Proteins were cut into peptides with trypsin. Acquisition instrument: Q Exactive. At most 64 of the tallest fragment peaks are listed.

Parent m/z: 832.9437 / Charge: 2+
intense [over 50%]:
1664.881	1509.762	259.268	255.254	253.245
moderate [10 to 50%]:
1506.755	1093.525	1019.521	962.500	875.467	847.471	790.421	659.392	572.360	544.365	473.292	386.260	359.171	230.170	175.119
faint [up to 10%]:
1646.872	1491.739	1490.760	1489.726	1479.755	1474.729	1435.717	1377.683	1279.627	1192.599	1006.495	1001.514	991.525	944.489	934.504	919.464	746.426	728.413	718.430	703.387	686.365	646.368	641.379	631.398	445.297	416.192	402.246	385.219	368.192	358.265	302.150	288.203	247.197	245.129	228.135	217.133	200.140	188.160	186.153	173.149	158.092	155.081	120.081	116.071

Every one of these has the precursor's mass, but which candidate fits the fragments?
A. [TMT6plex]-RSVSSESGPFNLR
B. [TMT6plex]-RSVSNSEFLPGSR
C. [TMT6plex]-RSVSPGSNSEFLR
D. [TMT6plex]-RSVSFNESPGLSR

A.

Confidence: 90%
Marked peaks:
immonium F: 120.081
y1-NH3: 158.092
y1: 175.119
tag ion: 230.170
y2: 288.203
internal GPF: 302.150
internal PFN: 359.171
y3-NH3: 385.219
y3: 402.246
internal GPFN: 416.192
b3: 572.360
y5: 646.368
b4: 659.392
y6-NH3: 686.365
y6: 703.387
b5-H2O: 728.413
b5: 746.426
y7: 790.421
b6: 875.467
y8: 919.464
b7-H2O: 944.489
b7: 962.500
b8-H2O: 1001.514
y9: 1006.495
b8: 1019.521
y10: 1093.525
y11: 1192.599
y12: 1279.627
b11: 1377.683
b12: 1490.760
prec: 1664.881